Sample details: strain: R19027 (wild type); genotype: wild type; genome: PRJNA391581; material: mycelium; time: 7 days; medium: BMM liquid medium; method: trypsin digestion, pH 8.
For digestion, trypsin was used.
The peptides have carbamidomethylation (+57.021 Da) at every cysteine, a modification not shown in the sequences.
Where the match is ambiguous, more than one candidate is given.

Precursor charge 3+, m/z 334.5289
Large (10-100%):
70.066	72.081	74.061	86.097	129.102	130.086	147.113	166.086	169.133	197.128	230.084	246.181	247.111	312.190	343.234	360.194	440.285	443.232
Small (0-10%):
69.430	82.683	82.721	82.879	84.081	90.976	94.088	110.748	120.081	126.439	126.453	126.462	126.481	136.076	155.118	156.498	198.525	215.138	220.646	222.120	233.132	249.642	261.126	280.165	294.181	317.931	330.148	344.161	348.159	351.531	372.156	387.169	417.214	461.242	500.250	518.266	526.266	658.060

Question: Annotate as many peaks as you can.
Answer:
m/z 147.113: y1 +K
m/z 74.061: y1++
m/z 246.181: y2 +V
m/z 343.234: y3 +P
m/z 440.285: y4 +P
m/z 220.646: y4++
m/z 247.111: b2 +VM[Oxidation]
m/z 360.194: b3 +L
m/z 461.242: b4 +T
m/z 129.102: y1-H2O
m/z 130.086: y1-NH3
m/z 443.232: b4-H2O
m/z 169.133: int PV-CO
m/z 197.128: int PV
m/z 215.138: int LT
m/z 233.132: int M[Oxidation]L-CO
m/z 261.126: int M[Oxidation]L
m/z 294.181: int PPV
m/z 70.066: immonium P
m/z 72.081: immonium V
m/z 84.081: immonium K-NH3
m/z 86.097: immonium L/I

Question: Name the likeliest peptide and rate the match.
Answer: VM[Oxidation]LTTPPVK [99%]